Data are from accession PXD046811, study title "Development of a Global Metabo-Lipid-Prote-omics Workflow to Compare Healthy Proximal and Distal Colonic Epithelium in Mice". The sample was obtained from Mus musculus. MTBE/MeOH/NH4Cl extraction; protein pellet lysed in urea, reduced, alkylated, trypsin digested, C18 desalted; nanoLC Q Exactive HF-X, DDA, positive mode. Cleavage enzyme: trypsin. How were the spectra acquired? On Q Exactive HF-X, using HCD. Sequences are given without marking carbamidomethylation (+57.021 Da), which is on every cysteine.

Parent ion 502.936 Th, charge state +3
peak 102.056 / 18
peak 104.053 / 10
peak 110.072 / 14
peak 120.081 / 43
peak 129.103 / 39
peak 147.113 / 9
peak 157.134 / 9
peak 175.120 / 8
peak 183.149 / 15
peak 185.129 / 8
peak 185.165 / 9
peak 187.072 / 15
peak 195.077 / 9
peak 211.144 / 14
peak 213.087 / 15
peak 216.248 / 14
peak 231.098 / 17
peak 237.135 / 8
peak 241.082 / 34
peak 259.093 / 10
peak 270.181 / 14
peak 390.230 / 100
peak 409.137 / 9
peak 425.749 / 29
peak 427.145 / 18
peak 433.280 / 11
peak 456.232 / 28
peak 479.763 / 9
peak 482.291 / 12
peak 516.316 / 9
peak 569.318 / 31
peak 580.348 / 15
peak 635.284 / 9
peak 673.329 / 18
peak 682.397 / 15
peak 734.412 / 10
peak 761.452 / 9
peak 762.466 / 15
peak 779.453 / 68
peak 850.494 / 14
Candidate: EEEGVLAPLLSHGR
ID confidence: very high, 99%
PTMs: none
Formula: C65H107N19O22
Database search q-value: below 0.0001
Protein: AP-1 complex subunit mu-2 (Ap1m2, Q9WVP1)
Organism: Mus musculus
Precursor neutral mass: 1505.786 Da
Stretches of unproven order: E3-V5, S11-G13
Peak identities: [(175.12, "y1"), (456.23, "y4"), (569.32, "y5"), (682.40, "y6"), (779.45, "y7"), (390.23, "y7^2+"), (850.49, "y8"), (425.75, "y8^2+"), (482.29, "y9^2+"), (259.09, "b2"), (241.08, "b2-H2O"), (427.15, "b4-H2O"), (102.06, "a1"), (231.10, "a2"), (157.13, "int LA-CO"), (183.15, "int PL-CO"), (185.13, "int LA"), (187.07, "int EG"), (211.14, "int PL"), (270.18, "int GVL"), (110.07, "imm H")]